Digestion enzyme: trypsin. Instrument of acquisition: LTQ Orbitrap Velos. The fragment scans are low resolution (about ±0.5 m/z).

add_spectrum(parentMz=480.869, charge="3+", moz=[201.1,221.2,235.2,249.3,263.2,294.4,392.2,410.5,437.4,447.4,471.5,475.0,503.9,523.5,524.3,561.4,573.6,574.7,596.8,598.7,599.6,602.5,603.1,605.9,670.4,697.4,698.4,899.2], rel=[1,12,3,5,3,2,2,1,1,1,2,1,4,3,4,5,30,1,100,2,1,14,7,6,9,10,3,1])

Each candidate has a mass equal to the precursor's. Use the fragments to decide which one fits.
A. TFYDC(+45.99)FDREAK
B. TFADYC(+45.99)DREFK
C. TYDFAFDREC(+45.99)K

B, that is, TFADYC(+45.99)DREFK. Per candidate, the matched b and y ions number 3 for A, 8 for B and 3 for C.

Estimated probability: 99%
Explained peaks:
mz,ion
221.2,a2
249.3,b2
503.9,y7²⁺
596.8,y9²⁺
670.4,y10²⁺